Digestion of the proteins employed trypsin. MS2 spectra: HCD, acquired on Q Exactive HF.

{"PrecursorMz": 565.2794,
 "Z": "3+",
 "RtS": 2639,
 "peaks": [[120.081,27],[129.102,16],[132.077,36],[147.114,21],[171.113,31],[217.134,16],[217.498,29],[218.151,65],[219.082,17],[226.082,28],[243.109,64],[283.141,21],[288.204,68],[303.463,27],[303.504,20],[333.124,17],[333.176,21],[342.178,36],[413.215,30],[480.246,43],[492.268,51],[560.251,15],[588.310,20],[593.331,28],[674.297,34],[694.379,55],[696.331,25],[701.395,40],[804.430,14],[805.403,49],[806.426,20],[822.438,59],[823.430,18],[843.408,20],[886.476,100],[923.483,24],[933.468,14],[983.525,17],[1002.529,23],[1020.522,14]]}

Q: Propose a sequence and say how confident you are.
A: NQVAM(+15.99)NPTQTIFDAK - 0.99

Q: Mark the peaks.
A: 147.114 [y1] | 218.151 [y2] | 333.176 [y3] | 480.246 [y4] | 593.331 [y5] | 694.379 [y6] | 822.438 [y7] | 923.483 [y8] | 243.109 [b2] | 342.178 [b3] | 413.215 [b4] | 560.251 [b5] | 674.297 [b6] | 129.102 [y1-H2O] | 804.430 [y7-H2O] | 805.403 [y7-NH3] | 1002.529 [y9-H2O] | 226.082 [b2-NH3] | 171.113 [internal VA] | 219.082 [internal AM(+15.99)] | 333.124 [internal AM(+15.99)N] | 120.081 [imm(F)]
Probably co-isolated: FPGQLNADLR/2 at m/z 565.80, with 288.204 [y2] | 588.310 [y5] | 701.395 [y6] | 886.476 [y8] | 983.525 [y9]